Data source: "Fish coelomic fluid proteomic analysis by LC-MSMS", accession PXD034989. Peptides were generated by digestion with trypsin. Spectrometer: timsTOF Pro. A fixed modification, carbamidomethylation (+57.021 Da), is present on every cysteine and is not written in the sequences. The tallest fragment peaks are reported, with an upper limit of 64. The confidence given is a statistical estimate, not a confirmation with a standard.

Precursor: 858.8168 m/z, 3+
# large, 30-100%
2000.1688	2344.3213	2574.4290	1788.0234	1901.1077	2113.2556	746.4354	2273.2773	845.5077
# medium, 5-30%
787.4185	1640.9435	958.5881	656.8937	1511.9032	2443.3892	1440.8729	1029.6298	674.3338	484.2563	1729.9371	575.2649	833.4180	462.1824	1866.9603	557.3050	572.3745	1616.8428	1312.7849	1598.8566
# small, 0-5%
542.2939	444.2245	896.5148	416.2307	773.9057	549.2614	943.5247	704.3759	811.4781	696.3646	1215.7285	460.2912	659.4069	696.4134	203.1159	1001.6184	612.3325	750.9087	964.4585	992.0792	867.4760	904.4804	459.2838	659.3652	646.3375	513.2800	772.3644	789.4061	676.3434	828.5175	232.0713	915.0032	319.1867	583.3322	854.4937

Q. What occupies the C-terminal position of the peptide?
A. Lysine [K].

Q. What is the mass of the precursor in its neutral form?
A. 2573.429 Da, obtained as 3 × (m/z − 1.00728).

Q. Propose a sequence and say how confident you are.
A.
- MVACIVLFEAKPSVALVSSLAGALK (prob. 0.99)

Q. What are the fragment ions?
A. y6 = 572.3745, y7 = 659.4069, y8 = 746.4354, y9 = 845.5077, y10 = 958.5881, y11 = 1029.6298, y13 = 1215.7285, y14 = 1312.7849, y14^2 = 656.8937, y15 = 1440.8729, y16 = 1511.9032, y17 = 1640.9435, y18 = 1788.0234, y19 = 1901.1077, y20 = 2000.1688, y21 = 2113.2556, y22 = 2273.2773, y23 = 2344.3213, y24 = 2443.3892, b4 = 462.1824, b5 = 575.2649, b6 = 674.3338, b7 = 787.4185, b15 = 1616.8428, b16 = 1729.9371, b17^2 = 915.0032, y20-NH3^2 = 992.0792, a6 = 646.3375, precursor = 2574.4290, internal VACI = 444.2245

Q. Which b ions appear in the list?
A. b4, b5, b6, b7, b15, b16 and b17.

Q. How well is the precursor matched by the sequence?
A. The error is -1.5 ppm, given a calculated m/z of 858.8181.

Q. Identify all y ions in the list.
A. y6, y7, y8, y9, y10, y11, y13, y14, y15, y16, y17, y18, y19, y20, y21, y22, y23 and y24.

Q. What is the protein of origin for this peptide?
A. Vitellogenin (LOC113039914, A0A6P6J2U4, Carassius auratus), residues 552 to 576 (other genes whose proteins hold it: 5).